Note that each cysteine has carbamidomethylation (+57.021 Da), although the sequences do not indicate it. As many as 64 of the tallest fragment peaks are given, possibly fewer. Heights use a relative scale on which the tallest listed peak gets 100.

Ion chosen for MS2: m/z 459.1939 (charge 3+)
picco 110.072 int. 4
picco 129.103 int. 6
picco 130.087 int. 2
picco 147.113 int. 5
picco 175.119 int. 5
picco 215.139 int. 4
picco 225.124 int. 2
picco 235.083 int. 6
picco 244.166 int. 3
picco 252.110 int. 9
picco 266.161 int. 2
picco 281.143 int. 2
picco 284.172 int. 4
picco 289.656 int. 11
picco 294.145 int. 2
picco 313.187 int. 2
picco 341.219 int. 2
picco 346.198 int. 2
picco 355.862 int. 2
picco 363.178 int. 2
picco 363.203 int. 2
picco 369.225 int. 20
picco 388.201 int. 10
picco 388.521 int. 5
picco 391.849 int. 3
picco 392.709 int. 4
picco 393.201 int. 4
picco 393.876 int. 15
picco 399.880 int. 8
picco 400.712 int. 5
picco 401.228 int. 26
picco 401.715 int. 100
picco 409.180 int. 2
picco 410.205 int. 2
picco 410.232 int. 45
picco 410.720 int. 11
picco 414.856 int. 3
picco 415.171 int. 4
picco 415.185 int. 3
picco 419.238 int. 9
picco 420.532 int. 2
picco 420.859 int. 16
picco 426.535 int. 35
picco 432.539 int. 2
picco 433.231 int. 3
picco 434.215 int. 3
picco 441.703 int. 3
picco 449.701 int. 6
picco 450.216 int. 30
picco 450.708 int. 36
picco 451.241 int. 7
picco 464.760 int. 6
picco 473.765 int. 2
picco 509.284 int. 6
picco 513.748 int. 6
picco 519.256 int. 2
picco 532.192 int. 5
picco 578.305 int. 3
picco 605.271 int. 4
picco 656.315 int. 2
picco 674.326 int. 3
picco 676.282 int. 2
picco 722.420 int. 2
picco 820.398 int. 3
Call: NHKPSRS(+79.97)FS(+79.97)R (0.40) or NHKPS(+79.97)RSFS(+79.97)R (0.25) or NHKPS(+79.97)RS(+79.97)FSR (0.25)
The doubt is over which residue is modified.
Protein: Serine/arginine-rich splicing factor 3 (SRSF3, P84103) | Organism: Homo sapiens | Precursor neutral mass: 1374.560 Da
Marked peaks for the leading candidate:
110.072: immonium H
175.119: y1
235.083: b2-NH3
252.110: b2
363.178: b3-NH3
426.535: p-H3PO4 3+
449.701: y7-H3PO4 2+
513.748: y8-H3PO4 2+

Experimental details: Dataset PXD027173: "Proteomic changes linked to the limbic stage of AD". This sample is of Homo sapiens origin. Conditions of this sample: material: brain tissue, entorhinal cortex; clinical group: Alzheimer's disease (Braak stage III-IV); extract: Fe(III)-IMAC phosphopeptide enrichment. The digest was prepared with trypsin. Mass spectrometer Q Exactive HF, fragmentation HCD.